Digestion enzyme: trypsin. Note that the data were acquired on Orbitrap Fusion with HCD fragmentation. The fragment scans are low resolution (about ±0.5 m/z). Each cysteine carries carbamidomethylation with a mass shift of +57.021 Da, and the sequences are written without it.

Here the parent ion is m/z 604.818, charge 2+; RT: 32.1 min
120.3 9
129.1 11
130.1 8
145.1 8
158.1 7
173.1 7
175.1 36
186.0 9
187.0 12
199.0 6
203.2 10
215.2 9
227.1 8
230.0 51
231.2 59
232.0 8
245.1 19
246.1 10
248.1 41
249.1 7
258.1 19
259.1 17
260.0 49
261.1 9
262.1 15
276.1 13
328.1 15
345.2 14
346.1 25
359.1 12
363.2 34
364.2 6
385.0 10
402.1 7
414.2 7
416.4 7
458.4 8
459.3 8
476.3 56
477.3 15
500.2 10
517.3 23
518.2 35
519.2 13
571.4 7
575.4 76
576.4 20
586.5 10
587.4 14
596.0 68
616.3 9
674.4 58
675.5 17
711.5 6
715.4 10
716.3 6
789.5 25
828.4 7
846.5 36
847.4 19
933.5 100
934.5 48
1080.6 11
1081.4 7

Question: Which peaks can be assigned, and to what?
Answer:
175.1: y_1 +R
262.1: y_2 +S
476.3: y_4 +LT
575.4: y_5 +V
674.4: y_6 +V
789.5: y_7 +D
846.5: y_8 +G
933.5: y_9 +S
1080.6: y_10 +F
276.1: b_2 +QF
158.1: y_1-NH3
245.1: y_2-NH3
258.1: b_2-H2O
402.1: b_4-H2O
517.3: b_5-H2O
518.2: b_5-NH3
616.3: b_6-H2O
715.4: b_7-H2O
248.1: a_2
345.2: y_3-H2O or b_3-H2O
346.1: b_3-NH3 or y_3-NH3
363.2: y_3 or b_3
458.4: y_4-H2O or y_9-H2O^2
596.0: precursor-H2O^2
477.3: y_4 13C
519.2: b_5-NH3 13C
576.4: y_5 13C
675.5: y_6 13C
847.4: y_8 13C
934.5: y_9 13C
1081.4: y_10 13C

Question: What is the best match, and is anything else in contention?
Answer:
1. QFSGDVVLTSR [confident, 99%]

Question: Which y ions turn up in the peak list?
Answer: y1, y2, y4, y5, y6, y7, y8, y9 and y10.

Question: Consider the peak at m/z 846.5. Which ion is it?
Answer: m/z 846.5 is labelled y_8, which refers to the last 8 residues (GDVVLTSR), charge 1+.

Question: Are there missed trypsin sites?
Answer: None present.

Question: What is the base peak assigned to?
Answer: The peak at m/z 933.5 is assigned to y_9, which represents the last 9 residues (SGDVVLTSR), charge 1+.